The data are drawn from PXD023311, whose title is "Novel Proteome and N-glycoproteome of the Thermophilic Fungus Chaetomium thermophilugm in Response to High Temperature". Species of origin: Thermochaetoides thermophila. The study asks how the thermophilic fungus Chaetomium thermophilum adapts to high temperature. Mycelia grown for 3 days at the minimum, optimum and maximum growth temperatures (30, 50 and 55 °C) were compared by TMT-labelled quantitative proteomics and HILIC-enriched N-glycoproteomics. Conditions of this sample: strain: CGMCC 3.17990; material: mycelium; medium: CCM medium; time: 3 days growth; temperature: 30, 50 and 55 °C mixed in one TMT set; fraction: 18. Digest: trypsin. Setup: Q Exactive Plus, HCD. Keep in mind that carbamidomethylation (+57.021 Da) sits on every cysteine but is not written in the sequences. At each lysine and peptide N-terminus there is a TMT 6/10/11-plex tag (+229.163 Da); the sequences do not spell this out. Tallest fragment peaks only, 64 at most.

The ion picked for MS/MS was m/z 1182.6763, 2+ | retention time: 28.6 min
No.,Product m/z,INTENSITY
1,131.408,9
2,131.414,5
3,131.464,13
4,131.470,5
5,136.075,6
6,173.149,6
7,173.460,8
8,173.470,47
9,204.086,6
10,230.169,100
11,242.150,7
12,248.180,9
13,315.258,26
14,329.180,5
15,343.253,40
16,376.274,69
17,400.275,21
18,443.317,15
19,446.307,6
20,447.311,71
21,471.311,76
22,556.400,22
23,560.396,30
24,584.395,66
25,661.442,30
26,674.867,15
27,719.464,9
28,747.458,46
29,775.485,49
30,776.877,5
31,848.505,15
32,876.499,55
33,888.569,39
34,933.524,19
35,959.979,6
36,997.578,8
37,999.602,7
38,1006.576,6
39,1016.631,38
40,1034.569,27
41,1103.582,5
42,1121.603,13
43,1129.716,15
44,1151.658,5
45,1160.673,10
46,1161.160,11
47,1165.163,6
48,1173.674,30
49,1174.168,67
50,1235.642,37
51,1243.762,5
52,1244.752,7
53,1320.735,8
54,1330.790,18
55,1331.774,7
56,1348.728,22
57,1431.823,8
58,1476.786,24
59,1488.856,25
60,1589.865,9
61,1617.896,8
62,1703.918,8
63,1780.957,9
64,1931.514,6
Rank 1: IGAIYEGTSNIQLNTIAK (0.99)
Mods: only the fixed ones | Elemental formula: C100[13C]8H180N24[15N]2O32 | Calculated mass: 2363.3466 Da | Explained intensity: 86% | Source protein: Short/branched chain specific acyl-CoA dehydrogenase, mitochondrial (CTHT_0037110, G0S7P9) | Protein's organism: Chaetomium thermophilum | Observed mass: 2363.338 Da | Residues whose order the peaks leave open: none
Assignments:
- whole tag, 230.169
- b3, 471.311
- y2, 447.311
- y1, 376.274
- parent-NH3++, 1174.168
- b4, 584.395
- b6, 876.499
- y5, 775.485
- b5, 747.458
- b1, 343.253
- y6, 888.569
- y7, 1016.631
- b10, 1235.642
- parent-H2O++, 1173.674
- y3, 560.396
- y4, 661.442
- b8, 1034.569
- a1, 315.258
- y12, 1488.856
- b12, 1476.786
- a4, 556.400
- b11, 1348.728
- b2, 400.275
- b7, 933.524
- y10, 1330.790
- a3, 443.317
- y8, 1129.716
- a6, 848.505
- b9, 1121.603
- b13, 1589.865
- y14, 1780.957
- a5, 719.464
- y13, 1617.896
- a11, 1320.735
- b14, 1703.918
- y11, 1431.823
- internal-IQ, 242.150
- y7-NH3, 999.602
- a8, 1006.576
- imm Y, 136.075
- y9, 1243.762
- b9-H2O, 1103.582
- internal-LNT, 329.180